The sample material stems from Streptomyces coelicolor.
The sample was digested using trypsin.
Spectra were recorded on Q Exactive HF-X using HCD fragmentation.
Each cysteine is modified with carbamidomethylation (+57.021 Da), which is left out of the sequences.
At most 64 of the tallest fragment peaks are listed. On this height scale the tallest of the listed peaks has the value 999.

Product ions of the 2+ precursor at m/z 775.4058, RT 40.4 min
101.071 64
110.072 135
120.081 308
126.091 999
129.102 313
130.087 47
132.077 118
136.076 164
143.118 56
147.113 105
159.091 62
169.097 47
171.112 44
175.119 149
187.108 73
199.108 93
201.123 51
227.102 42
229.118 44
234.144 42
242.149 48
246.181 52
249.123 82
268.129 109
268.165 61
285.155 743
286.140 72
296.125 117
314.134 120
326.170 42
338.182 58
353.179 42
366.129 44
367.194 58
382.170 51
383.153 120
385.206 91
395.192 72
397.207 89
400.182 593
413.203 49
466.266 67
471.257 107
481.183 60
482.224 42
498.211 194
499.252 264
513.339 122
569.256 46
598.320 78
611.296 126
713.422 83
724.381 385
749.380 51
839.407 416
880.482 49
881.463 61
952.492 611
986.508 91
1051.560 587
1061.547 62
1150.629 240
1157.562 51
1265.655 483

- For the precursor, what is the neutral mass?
  1548.797 Da, obtained as 2 × (m/z − 1.00728).

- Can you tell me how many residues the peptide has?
  Residue count: 12.

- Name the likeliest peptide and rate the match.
  NK[Acetyl]DVVIDLICYR - 0.99

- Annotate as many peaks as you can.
  m/z 126.091: Imm-K(ac)-NH3
m/z 136.076: Imm-Y
m/z 143.118: Imm-K(ac)
m/z 175.119: y1
m/z 201.123: internal-ID-CO
m/z 229.118: internal-ID
m/z 268.129: b2-NH3
m/z 285.155: b2
m/z 286.140: internal-K[Acetyl]D
m/z 338.182: y2
m/z 382.170: b3-H2O
m/z 383.153: b3-NH3
m/z 385.206: internal-K[Acetyl]DV
m/z 400.182: b3
m/z 471.257: a4
m/z 481.183: y3-NH3
m/z 482.224: b4-NH3
m/z 498.211: y3
m/z 499.252: b4
m/z 598.320: b5
m/z 611.296: y4
m/z 724.381: y5
m/z 839.407: y6
m/z 952.492: y7
m/z 1051.560: y8
m/z 1150.629: y9
m/z 1265.655: y10

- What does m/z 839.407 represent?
  The ion y6 gives the peak at m/z 839.407; it corresponds to the last 6 residues (DLICYR), charge 1+.

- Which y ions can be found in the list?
  y1, y2, y3, y4, y5, y6, y7, y8, y9 and y10.